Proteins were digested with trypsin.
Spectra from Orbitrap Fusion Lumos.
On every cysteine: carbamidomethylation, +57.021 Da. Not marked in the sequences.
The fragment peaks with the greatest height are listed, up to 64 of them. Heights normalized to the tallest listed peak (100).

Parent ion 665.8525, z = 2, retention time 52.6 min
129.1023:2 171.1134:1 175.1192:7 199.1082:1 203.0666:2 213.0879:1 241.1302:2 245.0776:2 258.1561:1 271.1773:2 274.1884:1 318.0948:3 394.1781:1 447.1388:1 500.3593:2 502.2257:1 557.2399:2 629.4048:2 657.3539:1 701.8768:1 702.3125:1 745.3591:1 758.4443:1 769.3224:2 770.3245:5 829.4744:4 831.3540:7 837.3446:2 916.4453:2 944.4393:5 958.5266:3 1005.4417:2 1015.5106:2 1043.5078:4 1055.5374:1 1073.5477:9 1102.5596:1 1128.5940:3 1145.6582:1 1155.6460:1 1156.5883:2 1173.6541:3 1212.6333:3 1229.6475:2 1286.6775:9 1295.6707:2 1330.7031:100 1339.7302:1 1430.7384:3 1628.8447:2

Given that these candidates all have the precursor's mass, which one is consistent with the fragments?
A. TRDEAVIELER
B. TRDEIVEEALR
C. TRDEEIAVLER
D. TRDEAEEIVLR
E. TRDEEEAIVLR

The answer is TRDEAEEIVLR, option D. Match counts for b and y ions: 9 for A, 9 for B, 8 for C, 15 for D and 12 for E.

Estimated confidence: 0.99
Peak annotations: 175.1192 -> y1, 241.1302 -> b2-NH3, 258.1561 -> b2, 271.1773 -> y2-NH3, 500.3593 -> y4, 502.2257 -> b4, 629.4048 -> y5, 702.3125 -> b6, 758.4443 -> y6, 829.4744 -> y7, 831.3540 -> b7, 916.4453 -> a8, 944.4393 -> b8, 958.5266 -> y8, 1015.5106 -> a9, 1043.5078 -> b9, 1055.5374 -> y9-H2O, 1073.5477 -> y9, 1128.5940 -> a10, 1156.5883 -> b10, 1212.6333 -> y10-NH3, 1229.6475 -> y10, 1330.7031 -> precursor
Looks chimeric with: SDDELPDYCSK/2 at m/z 664.77, with 203.0666 -> b2, 318.0948 -> b3, 394.1781 -> y3, 447.1388 -> b4, 557.2399 -> y4, 769.3224 -> y6